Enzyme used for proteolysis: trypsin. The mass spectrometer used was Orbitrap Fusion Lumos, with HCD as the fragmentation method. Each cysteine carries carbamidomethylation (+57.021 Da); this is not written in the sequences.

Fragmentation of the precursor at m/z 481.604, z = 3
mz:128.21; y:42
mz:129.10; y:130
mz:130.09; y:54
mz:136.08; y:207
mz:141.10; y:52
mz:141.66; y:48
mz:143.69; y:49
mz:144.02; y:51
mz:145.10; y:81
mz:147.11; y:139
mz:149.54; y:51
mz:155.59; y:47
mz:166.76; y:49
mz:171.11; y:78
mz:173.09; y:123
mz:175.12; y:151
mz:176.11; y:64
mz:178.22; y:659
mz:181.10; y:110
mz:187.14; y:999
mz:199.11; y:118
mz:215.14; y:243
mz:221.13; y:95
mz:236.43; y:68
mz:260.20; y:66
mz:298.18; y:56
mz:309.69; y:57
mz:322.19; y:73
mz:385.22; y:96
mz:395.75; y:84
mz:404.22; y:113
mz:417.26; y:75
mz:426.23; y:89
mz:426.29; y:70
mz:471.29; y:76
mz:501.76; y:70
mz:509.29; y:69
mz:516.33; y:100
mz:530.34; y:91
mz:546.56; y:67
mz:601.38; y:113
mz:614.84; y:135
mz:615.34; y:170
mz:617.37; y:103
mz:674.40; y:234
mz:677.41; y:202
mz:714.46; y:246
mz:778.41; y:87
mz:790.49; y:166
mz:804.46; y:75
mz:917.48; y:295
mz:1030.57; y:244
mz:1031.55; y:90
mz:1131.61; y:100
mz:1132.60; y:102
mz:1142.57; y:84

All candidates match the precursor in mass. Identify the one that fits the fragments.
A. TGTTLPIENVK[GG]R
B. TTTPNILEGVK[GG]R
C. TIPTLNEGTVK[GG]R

C. Matching the b and y ions to the spectrum gives 3 for A, 3 for B and 10 for C.

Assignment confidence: 99%
Peak annotations:
y1 175.12
a2 187.14
b2 215.14
y2 417.26
y3 516.33
y10^2+ 614.84
y10^2+ isotope 615.34
y4 617.37
y5 674.40
y7 917.48
y8 1030.57
y9 1131.61
y9 isotope 1132.60